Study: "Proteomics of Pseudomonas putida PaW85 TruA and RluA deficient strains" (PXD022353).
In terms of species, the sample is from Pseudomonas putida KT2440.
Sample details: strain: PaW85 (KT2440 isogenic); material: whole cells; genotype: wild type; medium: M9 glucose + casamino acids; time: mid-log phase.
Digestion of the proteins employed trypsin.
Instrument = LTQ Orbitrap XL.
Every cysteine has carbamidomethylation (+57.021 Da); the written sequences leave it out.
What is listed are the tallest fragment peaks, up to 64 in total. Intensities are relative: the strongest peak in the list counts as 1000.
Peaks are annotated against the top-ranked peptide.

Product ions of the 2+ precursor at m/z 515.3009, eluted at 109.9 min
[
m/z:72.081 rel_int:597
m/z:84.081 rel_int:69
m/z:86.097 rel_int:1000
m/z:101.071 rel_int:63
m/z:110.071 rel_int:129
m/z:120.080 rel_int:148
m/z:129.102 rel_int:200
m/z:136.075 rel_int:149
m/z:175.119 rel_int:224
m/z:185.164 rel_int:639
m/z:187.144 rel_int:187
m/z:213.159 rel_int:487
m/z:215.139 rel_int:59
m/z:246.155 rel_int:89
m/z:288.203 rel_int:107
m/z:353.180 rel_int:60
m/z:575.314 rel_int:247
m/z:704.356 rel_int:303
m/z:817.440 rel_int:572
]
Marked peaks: Imm-V at 72.081, Imm-L/I at 86.097, y1 at 175.119, a2 at 185.164, b2 at 213.159, y2 at 288.203, y5 at 575.314, y6 at 704.356, y7 at 817.440
Match: VLLESEALR (probable); alternatively VILESEALR (outside chance)
Mass alone cannot separate the I and L versions.
Elemental formula: C45H80N12O15
Calculated mass: 1028.5866 Da
Error: +0.6 ppm
Bonds covered: 5 of 8
From protein: Transcriptional regulator (PP_0163, Q88RG7)
Residues: 99-107
Species: Pseudomonas putida
Precursor neutral mass: 1028.587 Da
Residues whose order the peaks leave open: V1-L2, S5-A7